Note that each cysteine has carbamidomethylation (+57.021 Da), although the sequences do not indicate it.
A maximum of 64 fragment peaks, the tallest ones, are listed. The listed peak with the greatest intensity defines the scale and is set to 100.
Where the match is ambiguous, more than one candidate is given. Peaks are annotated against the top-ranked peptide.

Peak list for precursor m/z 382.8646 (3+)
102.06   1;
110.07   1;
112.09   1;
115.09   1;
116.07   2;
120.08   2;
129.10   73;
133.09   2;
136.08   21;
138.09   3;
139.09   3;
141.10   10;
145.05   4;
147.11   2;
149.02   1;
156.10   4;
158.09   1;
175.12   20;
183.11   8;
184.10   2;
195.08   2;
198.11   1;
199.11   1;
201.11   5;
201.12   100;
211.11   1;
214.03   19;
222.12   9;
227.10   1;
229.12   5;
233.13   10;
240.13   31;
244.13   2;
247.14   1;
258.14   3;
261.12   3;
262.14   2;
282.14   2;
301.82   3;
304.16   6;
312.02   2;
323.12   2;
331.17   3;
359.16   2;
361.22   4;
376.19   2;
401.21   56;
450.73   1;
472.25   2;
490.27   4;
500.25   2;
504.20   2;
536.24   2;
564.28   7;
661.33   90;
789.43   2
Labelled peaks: 102.06 (Imm-E), 112.09 (Imm-R-NH3), 136.08 (Imm-Y), 158.09 (y1-NH3), 175.12 (y1), 199.11 (int(PE-CO)), 201.11 (y3++), 201.12 (a2), 211.11 (b2-H2O), 227.10 (int(PE)), 229.12 (b2), 233.13 (int(PY-CO)), 240.13 (int(EK-H2O)), 258.14 (int(EK)), 261.12 (int(PY)), 304.16 (y2), 331.17 (y5++), 401.21 (y3), 450.73 (y7-H2O++), 564.28 (y4), 661.33 (y5), 789.43 (y6)
Candidate sequences: {"DLEKPYPER": 0.99}
Formula: C51H79N13O17
Explained intensity: 67%
Protein: Sll0051 protein (sll0051, Q55162)
Location: 123-131
Observed mass: 1145.572 Da
Order not fixed by the main ion series: D1-L2

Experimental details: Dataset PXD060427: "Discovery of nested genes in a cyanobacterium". Sample source (organism): Synechocystis sp. PCC 6803. High-density culture, rhamnose induction 24 h, bead lysis, DDM solubilisation, anti-FLAG M2 co-IP, FLAG peptide elution; Lys-C/trypsin digestion, StageTip cleanup; EASY-nLC 1200 C18 36 min gradient, Q Exactive HF DDA top7 HCD. Conditions of this sample: strain: PCC 6803; material: cells; genotype: wild type with plasmid pVZ322S expressing Slr1079-3xFLAG; treatment: bait: Slr1079-3xFLAG; time: 24 h after rhamnose induction; medium: CD medium (high-density cultivation); extract: anti-FLAG co-immunoprecipitation eluate. The protein sample was treated with trypsin for digestion. The mass spectrometer was Q Exactive HF. Multiply charged fragments may be listed at their singly charged m/z, since the data were charge-deconvoluted.